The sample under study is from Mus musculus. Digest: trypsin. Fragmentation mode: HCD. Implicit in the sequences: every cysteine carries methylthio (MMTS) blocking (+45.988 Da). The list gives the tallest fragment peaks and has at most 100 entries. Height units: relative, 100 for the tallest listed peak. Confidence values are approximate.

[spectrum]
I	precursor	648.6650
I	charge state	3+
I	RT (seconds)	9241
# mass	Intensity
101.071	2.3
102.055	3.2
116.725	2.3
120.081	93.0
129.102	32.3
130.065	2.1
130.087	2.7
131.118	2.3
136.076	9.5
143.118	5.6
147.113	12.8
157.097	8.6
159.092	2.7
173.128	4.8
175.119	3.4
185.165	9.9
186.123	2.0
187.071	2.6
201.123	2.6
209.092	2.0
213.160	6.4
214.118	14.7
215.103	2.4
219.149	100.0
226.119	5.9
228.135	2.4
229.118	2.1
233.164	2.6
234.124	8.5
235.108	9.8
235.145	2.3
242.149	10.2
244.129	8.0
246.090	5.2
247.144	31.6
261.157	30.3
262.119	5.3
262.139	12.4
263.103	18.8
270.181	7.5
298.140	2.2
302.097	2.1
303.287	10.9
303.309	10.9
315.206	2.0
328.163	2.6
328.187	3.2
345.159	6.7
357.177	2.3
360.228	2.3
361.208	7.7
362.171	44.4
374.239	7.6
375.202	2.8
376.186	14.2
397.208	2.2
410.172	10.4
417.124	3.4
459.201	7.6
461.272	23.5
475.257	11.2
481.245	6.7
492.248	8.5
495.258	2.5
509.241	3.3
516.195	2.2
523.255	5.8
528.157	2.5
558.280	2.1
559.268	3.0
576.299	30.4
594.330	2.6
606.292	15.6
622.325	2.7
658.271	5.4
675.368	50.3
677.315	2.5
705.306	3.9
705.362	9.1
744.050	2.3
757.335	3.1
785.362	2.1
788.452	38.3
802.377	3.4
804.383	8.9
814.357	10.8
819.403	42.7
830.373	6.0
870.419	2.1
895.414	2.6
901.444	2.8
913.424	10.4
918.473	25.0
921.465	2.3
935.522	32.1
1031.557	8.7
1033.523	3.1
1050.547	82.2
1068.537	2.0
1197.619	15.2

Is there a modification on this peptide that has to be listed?
Modifications to report: none.

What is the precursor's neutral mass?
1942.973 Da, from (m/z − 1.00728) × 3.

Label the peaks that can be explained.
immonium Q 101.071, immonium E 102.055, a2+ 129.102, y1-NH3+ 130.087, y1+ 147.113, b2+ 157.097, y2-H2O+ 244.129, y2+ 262.139, b3+ 270.181, int. DGE 302.097, int. NVN 328.163, int. DVL 328.187, int. VNM 345.159, int. LQD 357.177, y3+ 361.208, int. DGED 417.124, int. NVNM 459.201, y4+ 492.248, b5-H2O+ 495.258, y5+ 606.292, y6+ 705.362, y7-NH3+ 802.377, b8+ 814.357, y7+ 819.403, b9-H2O+ 895.414, y8-NH3+ 901.444, b9+ 913.424, y8+ 918.473, y9+ 1031.557

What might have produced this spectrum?
1) GVLQDGEDVLVNVNMVDK | 99%

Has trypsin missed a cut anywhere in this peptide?
Zero missed sites.